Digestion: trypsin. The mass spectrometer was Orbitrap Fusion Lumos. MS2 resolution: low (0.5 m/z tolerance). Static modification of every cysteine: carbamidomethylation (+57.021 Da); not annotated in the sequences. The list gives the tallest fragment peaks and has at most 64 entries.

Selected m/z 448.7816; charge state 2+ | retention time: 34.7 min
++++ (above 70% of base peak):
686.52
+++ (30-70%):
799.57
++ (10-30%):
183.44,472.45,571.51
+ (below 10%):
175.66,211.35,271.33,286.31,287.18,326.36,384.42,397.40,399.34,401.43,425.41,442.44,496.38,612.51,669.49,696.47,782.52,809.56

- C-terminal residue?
  It is arginine (R).

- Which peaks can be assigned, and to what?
  401.43 -> y3, 472.45 -> y4, 571.51 -> y5, 286.31 -> y5^2, 686.52 -> y6, 799.57 -> y7, 211.35 -> b2, 326.36 -> b3, 496.38 -> b5, 183.44 -> a2, 397.40 -> a4

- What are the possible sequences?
  * PIDVAIIR (0.98)

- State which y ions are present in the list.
  y3, y4, y5, y6 and y7.

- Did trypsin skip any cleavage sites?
  None.

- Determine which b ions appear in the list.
  b2, b3 and b5.

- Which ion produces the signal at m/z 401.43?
  The annotation at m/z 401.43 is y3, which stands for the last 3 residues (IIR), charge 1+.